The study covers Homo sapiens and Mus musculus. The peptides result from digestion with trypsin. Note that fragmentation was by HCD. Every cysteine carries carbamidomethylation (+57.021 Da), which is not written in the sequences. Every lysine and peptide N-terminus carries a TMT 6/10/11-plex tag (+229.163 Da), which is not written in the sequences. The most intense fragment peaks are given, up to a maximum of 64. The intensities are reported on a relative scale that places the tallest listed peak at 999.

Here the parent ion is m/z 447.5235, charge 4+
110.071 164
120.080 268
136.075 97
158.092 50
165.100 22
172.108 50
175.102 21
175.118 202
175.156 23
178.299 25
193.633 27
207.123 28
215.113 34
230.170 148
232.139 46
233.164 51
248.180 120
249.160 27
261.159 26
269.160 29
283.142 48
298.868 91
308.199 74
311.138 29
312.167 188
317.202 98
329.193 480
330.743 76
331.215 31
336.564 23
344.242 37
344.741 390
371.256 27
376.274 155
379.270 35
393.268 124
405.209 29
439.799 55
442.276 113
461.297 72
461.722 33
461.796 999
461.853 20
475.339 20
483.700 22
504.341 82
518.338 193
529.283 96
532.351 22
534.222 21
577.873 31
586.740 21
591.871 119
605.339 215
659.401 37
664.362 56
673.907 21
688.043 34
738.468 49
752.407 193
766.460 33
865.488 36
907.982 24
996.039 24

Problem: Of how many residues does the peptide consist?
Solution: Number of residues: 11.

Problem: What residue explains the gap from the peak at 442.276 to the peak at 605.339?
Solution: Here the gap is 163.063, a match for tyrosine (Y) with its residue mass of 163.063.

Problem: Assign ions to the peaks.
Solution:
y1 +R: 175.12
y2 +G: 232.14
y3 +P: 329.19
y3++: 165.10
y4 +I: 442.28
y5 +Y: 605.34
y6 +F: 752.41
y7 +L: 865.49
b1 +T: 331.22
b2++ +K: 344.74
b3++ +P: 393.27
b4++ +H: 461.80
b4+++: 308.20
b5++ +L: 518.34
b6++ +F: 591.87
y1-NH3: 158.09
y2-NH3: 215.11
y3-NH3: 312.17
int LF-CO: 233.16
int LF: 261.16
int FY-CO: 283.14
int FY: 311.14
H immonium: 110.07
F immonium: 120.08
Y immonium: 136.08
cleaved tag: 230.17

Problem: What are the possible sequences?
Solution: TKPHLFYIPGR
Conf.: 99%
Alternatives: nothing close

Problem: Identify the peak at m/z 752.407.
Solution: Assignment for m/z 752.407: y6, i.e. the last 6 residues (FYIPGR), charge 1+.